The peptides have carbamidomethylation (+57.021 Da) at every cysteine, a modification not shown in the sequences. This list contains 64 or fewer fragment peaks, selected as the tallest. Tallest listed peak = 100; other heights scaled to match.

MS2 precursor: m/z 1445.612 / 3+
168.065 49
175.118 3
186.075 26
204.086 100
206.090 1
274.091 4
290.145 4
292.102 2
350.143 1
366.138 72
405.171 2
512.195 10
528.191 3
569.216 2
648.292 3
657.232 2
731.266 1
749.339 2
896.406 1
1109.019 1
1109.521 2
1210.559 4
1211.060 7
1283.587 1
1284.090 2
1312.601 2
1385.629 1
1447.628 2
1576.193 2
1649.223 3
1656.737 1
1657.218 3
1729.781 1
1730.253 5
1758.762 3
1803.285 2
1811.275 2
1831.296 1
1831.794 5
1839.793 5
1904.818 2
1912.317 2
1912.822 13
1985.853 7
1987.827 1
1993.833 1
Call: SLGSGGSVSQLFSNFTGSVDDR, glycosylated (about 2118 Da of glycan, composition uncertain)
Est. probability: 90%
Neutral mass: 4333.814 Da
Labelled peaks:
168.065 49 HexNAc-2H2O oxonium
175.118 3 y1
186.075 26 HexNAc-H2O oxonium
204.086 100 HexNAc oxonium
206.090 1 ?
274.091 4 ?
290.145 4 y2
292.102 2 ?
350.143 1 ?
366.138 72 HexHexNAc oxonium
405.171 2 y3
512.195 10 HexHexNAcFuc oxonium
528.191 3 Hex2HexNAc oxonium
569.216 2 ?
648.292 3 y6
657.232 2 ?
731.266 1 ?
749.339 2 y7
896.406 1 y8
1109.019 1 Y0(2+)
1109.521 2 Y0(2+)+i
1210.559 4 Y1(2+)
1211.060 7 Y1(2+)+i
1283.587 1 Y1+Fuc(2+)
1284.090 2 Y1+Fuc(2+)+i
1312.601 2 ?
1385.629 1 ?
1447.628 2 ?
1576.193 2 ?
1649.223 3 ?
1656.737 1 ?
1657.218 3 ?
1729.781 1 ?
1730.253 5 ?
1758.762 3 ?
1803.285 2 ?
1811.275 2 ?
1831.296 1 ?
1831.794 5 ?
1839.793 5 ?
1904.818 2 ?
1912.317 2 ?
1912.822 13 ?
1985.853 7 ?
1987.827 1 ?
1993.833 1 ?

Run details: The proteins underwent trypsin digestion. Fragmentation by HCD.